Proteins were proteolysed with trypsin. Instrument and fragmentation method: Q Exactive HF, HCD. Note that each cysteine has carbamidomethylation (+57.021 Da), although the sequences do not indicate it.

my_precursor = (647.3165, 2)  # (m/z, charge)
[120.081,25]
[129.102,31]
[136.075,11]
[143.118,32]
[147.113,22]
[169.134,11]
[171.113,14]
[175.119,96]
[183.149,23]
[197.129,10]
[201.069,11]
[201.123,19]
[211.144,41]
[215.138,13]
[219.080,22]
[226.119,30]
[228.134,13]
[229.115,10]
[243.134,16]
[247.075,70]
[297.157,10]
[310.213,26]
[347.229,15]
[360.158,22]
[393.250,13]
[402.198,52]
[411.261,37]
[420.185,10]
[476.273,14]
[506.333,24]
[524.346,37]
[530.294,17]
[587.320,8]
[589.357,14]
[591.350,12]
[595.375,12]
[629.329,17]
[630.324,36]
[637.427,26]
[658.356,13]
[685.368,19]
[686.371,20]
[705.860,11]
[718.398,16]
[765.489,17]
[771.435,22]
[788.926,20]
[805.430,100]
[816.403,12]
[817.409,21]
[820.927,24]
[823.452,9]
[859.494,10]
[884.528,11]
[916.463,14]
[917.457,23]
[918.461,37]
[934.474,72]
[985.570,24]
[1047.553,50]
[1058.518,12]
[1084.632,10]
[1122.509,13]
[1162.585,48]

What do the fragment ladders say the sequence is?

The 2+ precursor at m/z 647.3165 corresponds to a neutral mass of 1292.618 Da.

Here is the y series, read from the C-terminus and starting from water plus a proton (19.018):
y1 147.113: +128.095 = K
y3 347.229: +200.116 = a gap (could be L/I + S, or T + V, in either order)
y4 476.273: +129.044 = E
y5 589.357: +113.084 = L/I
y6 718.398: +129.041 = E
y7 805.430: +87.032 = S
y8 934.474: +129.044 = E
y9 1047.553: +113.079 = L/I
y10 1162.585: +115.032 = tentatively D
Between the last y ion and the whole peptide (MH+): 131.04 = M

b series (read from the N-terminus; start 1.007, a proton):
b2 247.075: +246.068 = a gap (could be D + M, in either order)
b3 360.158: +113.083 = L/I

So far the sequence reads M<gap 115.032>LESELE<gap 200.116>K, with masses in place of the unread parts. I and L are not distinguished.

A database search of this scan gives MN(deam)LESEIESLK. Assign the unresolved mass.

The gap of 115.032 is N(deam), calculated 115.027.
The gap of 200.116 is SL, calculated 200.116.
The whole peptide comes to 1292.617 Da, against 1292.618 measured.

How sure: 99%
Peak labels: 129.102 is y1-H2O; 147.113 is y1; 219.080 is a2; 247.075 is b2; 347.229 is y3; 360.158 is b3; 476.273 is y4; 589.357 is y5; 718.398 is y6; 805.430 is y7; 916.463 is y8-H2O; 934.474 is y8; 1047.553 is y9; 1162.585 is y10